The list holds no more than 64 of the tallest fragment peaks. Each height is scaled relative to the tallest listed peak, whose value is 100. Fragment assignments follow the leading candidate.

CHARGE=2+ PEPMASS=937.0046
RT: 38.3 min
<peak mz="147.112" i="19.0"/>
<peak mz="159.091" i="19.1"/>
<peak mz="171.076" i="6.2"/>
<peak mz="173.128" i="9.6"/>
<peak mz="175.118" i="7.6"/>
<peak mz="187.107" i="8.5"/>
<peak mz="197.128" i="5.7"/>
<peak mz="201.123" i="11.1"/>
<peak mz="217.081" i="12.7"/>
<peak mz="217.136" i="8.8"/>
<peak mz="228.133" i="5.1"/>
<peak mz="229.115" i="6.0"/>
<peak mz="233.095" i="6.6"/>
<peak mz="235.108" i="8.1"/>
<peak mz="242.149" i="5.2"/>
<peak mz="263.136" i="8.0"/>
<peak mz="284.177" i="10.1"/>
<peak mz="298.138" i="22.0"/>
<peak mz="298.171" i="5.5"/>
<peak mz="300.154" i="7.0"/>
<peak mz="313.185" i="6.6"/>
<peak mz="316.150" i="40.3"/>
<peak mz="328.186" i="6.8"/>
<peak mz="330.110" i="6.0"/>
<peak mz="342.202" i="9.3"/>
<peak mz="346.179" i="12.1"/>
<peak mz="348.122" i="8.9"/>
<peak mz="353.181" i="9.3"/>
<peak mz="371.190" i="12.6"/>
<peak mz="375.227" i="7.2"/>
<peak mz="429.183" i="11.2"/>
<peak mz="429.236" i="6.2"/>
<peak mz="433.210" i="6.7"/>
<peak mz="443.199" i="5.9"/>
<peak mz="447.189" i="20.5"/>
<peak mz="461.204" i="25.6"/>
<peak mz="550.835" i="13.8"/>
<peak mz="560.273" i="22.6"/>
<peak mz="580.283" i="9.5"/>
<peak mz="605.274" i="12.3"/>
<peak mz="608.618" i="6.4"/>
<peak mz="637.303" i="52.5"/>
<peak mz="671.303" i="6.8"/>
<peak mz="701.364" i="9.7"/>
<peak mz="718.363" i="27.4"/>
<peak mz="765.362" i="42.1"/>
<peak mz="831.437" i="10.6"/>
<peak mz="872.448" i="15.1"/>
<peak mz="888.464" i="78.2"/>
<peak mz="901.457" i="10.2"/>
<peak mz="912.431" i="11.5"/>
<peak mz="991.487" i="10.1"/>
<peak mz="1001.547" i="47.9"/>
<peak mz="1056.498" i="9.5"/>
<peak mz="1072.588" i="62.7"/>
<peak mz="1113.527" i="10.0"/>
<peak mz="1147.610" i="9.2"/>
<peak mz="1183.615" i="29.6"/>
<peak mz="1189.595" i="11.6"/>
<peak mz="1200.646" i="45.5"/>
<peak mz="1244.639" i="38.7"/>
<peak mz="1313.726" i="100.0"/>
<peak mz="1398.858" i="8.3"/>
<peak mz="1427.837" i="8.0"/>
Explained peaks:
mz,ion
147.112,y1 +K
375.227,y3 +LD
605.274,y5 +DD
718.363,y6 +L
831.437,y7 +L
888.464,y8 +G
1001.547,y9 +I
1072.588,y10 +A
1200.646,y11 +Q
1313.726,y12 +I
316.150,b3 +VDT
447.189,b4 +M
560.273,b5 +I
872.448,b8 +IQA
1183.615,y11-NH3
298.138,b3-H2O
429.183,b4-H2O
187.107,a2
201.123,int. LD-CO
217.081,int. DT
229.115,int. LD
233.095,int. TM
242.149,int. IQ
313.185,int. IQA
330.110,int. DTM-H2O
342.202,int. LLD
346.179,int. TMI
348.122,int. DTM
461.204,int. DTMI
Peptide call: VDTMIIQAIGLLDDLDK, secure
PTMs: none; Chemical formula: C82H141N19O28S; Precursor mass error: +1.7 ppm; Explained intensity: 62%; Cleavages seen: 12 of 16; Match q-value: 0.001; Measured neutral mass: 1871.995 Da; Order taken from the database: V1-T3, L15-D16

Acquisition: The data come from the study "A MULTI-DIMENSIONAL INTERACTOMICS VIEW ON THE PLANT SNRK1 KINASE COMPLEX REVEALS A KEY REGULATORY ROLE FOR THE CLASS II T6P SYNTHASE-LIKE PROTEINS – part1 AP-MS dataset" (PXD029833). The sample analysed here came from Arabidopsis thaliana. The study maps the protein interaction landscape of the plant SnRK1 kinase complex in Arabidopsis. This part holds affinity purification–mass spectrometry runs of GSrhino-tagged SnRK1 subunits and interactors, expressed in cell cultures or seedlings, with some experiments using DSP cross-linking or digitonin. The digestion used trypsin.